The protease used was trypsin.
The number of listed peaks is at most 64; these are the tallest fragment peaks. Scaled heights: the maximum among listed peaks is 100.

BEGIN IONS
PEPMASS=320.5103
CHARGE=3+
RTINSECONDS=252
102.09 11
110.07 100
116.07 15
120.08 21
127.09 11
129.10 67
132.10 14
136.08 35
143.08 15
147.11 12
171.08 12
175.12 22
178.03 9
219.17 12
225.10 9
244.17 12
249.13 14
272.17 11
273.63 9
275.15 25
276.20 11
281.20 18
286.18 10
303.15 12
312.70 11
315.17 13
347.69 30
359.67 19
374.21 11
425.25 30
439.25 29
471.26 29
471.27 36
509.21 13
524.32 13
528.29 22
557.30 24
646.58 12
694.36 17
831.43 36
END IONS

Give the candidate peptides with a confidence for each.
KHHIDGPR
Confidence in the match: near certain, 99%
Next best: none

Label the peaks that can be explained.
175.12 (y1), 272.17 (y2), 557.30 (y5), 694.36 (y6), 347.69 (y6 2+), 831.43 (y7), 249.13 (b2-NH3), 110.07 (imm. H)

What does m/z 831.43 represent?
Ion: y7. m/z: 831.43. Corresponds to the last 7 residues (HHIDGPR), charge 1+.

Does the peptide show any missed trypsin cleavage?
1 (after K1).

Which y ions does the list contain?
y1, y2, y5, y6 and y7.

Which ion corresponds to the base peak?
The peak at m/z 110.07 is imm. H: the immonium ion of histidine.